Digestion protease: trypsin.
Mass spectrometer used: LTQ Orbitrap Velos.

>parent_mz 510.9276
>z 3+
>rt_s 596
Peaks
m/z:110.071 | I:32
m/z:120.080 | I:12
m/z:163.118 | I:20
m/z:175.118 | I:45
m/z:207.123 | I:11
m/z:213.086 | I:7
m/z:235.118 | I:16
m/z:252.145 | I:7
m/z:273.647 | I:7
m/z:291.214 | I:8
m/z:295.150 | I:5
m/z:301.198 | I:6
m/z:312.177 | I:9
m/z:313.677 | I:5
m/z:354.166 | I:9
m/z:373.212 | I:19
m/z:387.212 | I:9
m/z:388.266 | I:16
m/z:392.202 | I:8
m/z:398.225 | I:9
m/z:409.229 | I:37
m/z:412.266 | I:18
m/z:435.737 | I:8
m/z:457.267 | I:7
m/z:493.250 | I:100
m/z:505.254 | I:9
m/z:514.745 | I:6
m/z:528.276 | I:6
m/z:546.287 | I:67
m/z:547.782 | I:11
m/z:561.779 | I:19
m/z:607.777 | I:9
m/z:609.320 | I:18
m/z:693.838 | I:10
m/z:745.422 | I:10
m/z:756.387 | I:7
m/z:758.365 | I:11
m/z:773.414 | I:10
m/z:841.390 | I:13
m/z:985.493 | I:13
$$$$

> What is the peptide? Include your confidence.
(itraq4)-GGRPGGFPDHPHR
Confidence: 90%
Next best: none close

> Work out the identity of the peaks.
mz,ion
493.250,b9²⁺
546.287,y4
175.118,y1
409.229,y3
110.071,Imm-H
561.779,b10²⁺
609.320,b6-NH3
235.118,internal-HP
985.493,b9
120.080,Imm-F
207.123,internal-HP-CO
758.365,y6
745.422,a7
773.414,b7
312.177,y2
398.225,b3-NH3
505.254,precursor-NH3³⁺
387.212,b7²⁺
435.737,b8²⁺
392.202,y3-NH3
756.387,b7-NH3
213.086,internal-PD
273.647,y4²⁺
528.276,y4-H2O
295.150,y2-NH3
313.677,b6²⁺

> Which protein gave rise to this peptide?
Pirin (PIR, O00625), residues 47 to 59.

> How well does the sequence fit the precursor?
Referenced to the computed m/z of 510.9313, the error is -7.3 ppm.